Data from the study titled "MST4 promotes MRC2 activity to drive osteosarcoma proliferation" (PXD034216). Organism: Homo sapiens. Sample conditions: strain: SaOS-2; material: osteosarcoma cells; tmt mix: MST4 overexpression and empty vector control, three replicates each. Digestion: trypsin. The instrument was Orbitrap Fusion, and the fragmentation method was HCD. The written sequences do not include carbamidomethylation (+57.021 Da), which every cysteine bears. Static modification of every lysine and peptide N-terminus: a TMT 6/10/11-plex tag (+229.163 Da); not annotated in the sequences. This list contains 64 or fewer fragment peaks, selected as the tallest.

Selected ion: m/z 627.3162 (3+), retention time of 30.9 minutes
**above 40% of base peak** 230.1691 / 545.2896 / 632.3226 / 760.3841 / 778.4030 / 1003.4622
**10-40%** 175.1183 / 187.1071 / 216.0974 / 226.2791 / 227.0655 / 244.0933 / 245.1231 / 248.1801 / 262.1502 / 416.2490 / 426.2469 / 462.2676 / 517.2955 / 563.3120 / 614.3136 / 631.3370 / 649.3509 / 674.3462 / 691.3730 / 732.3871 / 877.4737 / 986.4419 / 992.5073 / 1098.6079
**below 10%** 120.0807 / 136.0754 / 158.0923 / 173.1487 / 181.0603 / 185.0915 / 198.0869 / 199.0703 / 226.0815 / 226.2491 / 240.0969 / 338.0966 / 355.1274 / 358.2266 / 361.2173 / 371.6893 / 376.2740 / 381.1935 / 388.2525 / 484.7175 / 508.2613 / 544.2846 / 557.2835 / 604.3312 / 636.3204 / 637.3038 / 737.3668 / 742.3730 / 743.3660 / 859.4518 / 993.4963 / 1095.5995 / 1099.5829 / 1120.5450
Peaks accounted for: y7+ (778.40) | b2+ (545.29) | tag ion (230.17) | b6+ (1003.46) | b3+ (632.32) | b4+ (760.38) | y1+ (175.12) | y5+ (563.31) | b3-H2O+ (614.31) | internal SQ (216.10) | y4+ (462.27) | y8+ (877.47) | b1+ (416.25) | y6+ (691.37) | a4+ (732.39) | internal QD (244.09) | y9+ (992.51) | internal VS (187.11) | b6-NH3+ (986.44) | y6-NH3+ (674.35) | y2+ (262.15) | y2-NH3+ (245.12) | a2+ (517.30) | b4-H2O+ (742.37) | y3+ (361.22) | b4-NH3+ (743.37) | a1+ (388.25) | a3+ (604.33) | internal SQ-H2O (198.09) | y10+ (1120.55) | y7-NH3++ (381.19) | y1-NH3+ (158.09) | y8-H2O+ (859.45)
Best candidate: WESQQDVSQTTVSR, probability 99%
Modifications: only the fixed ones
Formula: C76[13C]4H127N22[15N]O29
Monoisotopic mass: 1878.9275 Da
Precursor mass error: -0.4 ppm
Matched intensity: 75%
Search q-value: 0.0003
Stretches of unproven order: none